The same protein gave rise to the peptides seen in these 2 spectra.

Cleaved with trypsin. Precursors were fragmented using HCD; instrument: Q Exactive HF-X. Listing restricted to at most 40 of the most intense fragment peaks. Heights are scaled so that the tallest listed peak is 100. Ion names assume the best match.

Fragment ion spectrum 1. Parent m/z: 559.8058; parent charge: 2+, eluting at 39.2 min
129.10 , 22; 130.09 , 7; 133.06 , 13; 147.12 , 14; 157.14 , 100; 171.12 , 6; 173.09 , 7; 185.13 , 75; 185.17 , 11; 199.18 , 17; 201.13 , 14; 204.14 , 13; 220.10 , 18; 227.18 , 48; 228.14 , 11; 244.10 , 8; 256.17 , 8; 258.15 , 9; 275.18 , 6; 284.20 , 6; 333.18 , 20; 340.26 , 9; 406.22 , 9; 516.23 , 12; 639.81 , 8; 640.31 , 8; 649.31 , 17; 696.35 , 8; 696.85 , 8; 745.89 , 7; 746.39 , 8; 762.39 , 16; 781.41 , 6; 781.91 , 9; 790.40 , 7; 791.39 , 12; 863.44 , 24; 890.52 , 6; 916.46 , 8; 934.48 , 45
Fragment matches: 157.14 a2, 185.13 b2, 934.48 y8, 863.44 y7, 129.10 y1-H2O, 649.31 y5, 762.39 y6, 147.12 y1, 228.14 int. LN, 258.15 y2-NH3, 406.22 y3, 916.46 y8-H2O, 256.17 b3, 244.10 int. NE, 130.09 y1-NH3, 173.09 int. AT, 275.18 y2
Leading candidate: ALATLNEMQK
Certainty: 0.99

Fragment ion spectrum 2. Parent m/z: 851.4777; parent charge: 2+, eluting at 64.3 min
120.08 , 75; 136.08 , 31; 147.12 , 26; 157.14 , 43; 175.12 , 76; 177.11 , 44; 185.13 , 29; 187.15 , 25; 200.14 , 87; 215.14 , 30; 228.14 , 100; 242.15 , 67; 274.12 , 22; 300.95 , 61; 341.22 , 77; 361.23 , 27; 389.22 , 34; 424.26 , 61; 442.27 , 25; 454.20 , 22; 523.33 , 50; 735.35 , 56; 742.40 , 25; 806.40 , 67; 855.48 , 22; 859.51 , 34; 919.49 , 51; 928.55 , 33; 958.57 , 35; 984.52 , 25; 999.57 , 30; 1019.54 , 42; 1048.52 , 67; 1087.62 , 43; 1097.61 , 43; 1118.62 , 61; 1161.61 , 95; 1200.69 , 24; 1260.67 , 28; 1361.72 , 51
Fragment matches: 228.14 b2, 1161.61 y10, 200.14 a2, 341.22 b3, 175.12 y1, 806.40 y7, 1048.52 y9, 424.26 b4-H2O, 735.35 y6, 919.49 y8, 1361.72 y12, 523.33 b5-H2O, 1097.61 y10-CH4SO, 157.14 int. LA-CO, 215.14 int. LT, 185.13 int. LA, 1260.67 y11, 187.15 int. LT-CO, 742.40 y7-CH4SO, 442.27 b4, 855.48 y8-CH4SO
Leading candidate: NLLTVLELANEM[Oxidation]VAR
Certainty: 0.99

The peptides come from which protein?
DNA polymerase III PolC-type (polC, A0A1D2JQL0, Brochothrix thermosphacta).

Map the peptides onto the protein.
ALATLNEMQK (192-201), NLLTVLELANEMVAR (1336-1350).

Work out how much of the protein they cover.
25 out of 1439 residues (2%).